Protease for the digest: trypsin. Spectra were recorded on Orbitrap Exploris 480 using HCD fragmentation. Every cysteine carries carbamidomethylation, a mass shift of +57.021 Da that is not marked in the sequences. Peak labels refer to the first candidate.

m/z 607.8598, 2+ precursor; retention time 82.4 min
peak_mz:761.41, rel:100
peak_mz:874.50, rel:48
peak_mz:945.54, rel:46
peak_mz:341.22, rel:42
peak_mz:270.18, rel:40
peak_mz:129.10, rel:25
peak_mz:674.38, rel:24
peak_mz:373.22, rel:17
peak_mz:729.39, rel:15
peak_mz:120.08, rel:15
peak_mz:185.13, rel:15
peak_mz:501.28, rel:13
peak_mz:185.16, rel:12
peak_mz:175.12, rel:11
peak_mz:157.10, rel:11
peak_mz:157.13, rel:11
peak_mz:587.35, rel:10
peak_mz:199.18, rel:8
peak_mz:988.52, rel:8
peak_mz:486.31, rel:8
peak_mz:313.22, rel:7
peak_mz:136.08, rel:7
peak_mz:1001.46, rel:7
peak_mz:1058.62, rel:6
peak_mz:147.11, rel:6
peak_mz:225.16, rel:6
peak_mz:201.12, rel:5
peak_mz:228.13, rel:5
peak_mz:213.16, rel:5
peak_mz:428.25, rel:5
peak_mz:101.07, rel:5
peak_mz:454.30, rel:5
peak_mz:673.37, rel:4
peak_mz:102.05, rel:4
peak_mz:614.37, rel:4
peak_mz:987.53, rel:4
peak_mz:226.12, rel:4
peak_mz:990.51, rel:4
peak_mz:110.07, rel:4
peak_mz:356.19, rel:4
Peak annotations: y1 +R 175.12, y3 +PT 373.22, y4 +L 486.31, y5 +T 587.35, y6 +S 674.38, y7 +S 761.41, y8 +I 874.50, y9 +A 945.54, y10 +I 1058.62, b2 +GV 157.10, b3 +I 270.18, b4 +A 341.22, b5 +I 454.30, y3-NH3 356.19, a2 129.10, a4 313.22, internal IA-CO 157.13, internal IA 185.13, internal VI-CO 185.16, internal IS 201.12, internal VI 213.16
Possible identities:
- GVIAISSTLPTR (confident, 99%)
Molecular formula: C53H95N15O17; Monoisotopic mass: 1213.7030 Da; Explained intensity: 78%; Backbone bonds with an ion: 9 of 11; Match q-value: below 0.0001; Measured neutral mass: 1213.705 Da; Order not fixed by the main ion series: G1-V2, P10-T11